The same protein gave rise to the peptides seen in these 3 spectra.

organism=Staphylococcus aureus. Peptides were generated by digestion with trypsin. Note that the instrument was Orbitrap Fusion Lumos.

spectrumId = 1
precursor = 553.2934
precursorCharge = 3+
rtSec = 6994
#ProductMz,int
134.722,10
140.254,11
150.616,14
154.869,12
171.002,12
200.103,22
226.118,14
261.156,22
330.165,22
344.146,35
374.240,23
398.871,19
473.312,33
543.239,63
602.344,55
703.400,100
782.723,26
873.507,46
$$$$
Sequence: AQEDVLEGLTEVLNK (0.99)
Matched peaks: 261.16 is y2, 374.24 is y3, 473.31 is y4, 602.34 is y5, 703.40 is y6, 873.51 is y8, 200.10 is b2, 543.24 is b5, 330.17 is TEV internal, 344.15 is EDV internal

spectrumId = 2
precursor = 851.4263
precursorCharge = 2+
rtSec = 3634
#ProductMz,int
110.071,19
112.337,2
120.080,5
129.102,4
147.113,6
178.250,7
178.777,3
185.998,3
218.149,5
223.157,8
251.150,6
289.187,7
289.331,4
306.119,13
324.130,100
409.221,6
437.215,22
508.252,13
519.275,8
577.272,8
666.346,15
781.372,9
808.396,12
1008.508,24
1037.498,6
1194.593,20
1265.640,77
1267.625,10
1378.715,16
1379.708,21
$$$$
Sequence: DAHIASVNIDFTEAAK (0.99)
Matched peaks: 147.11 is y1, 218.15 is y2, 289.19 is y3, 519.28 is y5, 666.35 is y6, 781.37 is y7, 1008.51 is y9, 1194.59 is y11, 1265.64 is y12, 1378.72 is y13, 324.13 is b3, 437.22 is b4, 508.25 is b5, 808.40 is b8, 129.10 is y1-H2O, 306.12 is b3-H2O, 577.27 is b6-H2O, 409.22 is a4, 223.16 is HI-CO internal, 251.15 is HI internal, 110.07 is immonium H, 120.08 is immonium F, 1379.71 is y13 M+1

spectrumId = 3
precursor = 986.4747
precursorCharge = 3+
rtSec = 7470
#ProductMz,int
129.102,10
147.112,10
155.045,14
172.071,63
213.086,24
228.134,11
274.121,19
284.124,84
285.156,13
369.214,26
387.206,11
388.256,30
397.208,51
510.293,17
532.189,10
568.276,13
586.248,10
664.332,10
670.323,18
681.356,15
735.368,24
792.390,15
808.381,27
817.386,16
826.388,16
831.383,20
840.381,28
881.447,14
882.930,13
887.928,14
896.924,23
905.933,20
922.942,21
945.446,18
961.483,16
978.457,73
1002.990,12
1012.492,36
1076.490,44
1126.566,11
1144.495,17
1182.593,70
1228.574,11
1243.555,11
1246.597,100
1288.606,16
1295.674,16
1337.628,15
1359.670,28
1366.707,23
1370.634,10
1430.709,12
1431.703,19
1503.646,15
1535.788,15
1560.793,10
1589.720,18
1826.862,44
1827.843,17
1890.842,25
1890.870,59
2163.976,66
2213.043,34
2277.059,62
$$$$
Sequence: GNLPDAILC[Carbamidomethyl]ISDEEAIGIMHSAM[Oxidation]DAGIK (0.98)
Matched peaks: 147.11 is y1, 388.26 is y4, 808.38 is y8, 945.45 is y9, 1076.49 is y10, 1246.60 is y12, 1359.67 is y13, 1430.71 is y14, 1890.87 is y18, 2163.98 is y20, 2277.06 is y21, 1288.61 is y24^2+, 172.07 is b2, 285.16 is b3, 568.28 is b6, 681.36 is b7, 129.10 is y1-H2O, 881.45 is y9-CH4SO, 1012.49 is y10-CH4SO, 1182.59 is y12-CH4SO, 1228.57 is y12-H2O, 1295.67 is y13-CH4SO, 1366.71 is y14-CH4SO, 1826.86 is y18-CH4SO, 155.05 is b2-NH3, 664.33 is b7-NH3, 284.12 is PDA internal, 387.21 is ILC[Carbamidomethyl] internal, 397.21 is LPDA internal, 510.29 is PDAIL internal, 670.32 is PDAILC[Carbamidomethyl] internal, 1431.70 is y14 M+1

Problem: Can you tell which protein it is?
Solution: Catabolite control protein A (ccpA, P67655).

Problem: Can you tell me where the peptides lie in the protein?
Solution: DAHIASVNIDFTEAAK (151-166), AQEDVLEGLTEVLNK (191-205), GNLPDAILCISDEEAIGIMHSAMDAGIK (234-261).

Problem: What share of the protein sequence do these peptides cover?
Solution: The peptides cover 59 of the 329 residues, i.e. 18%.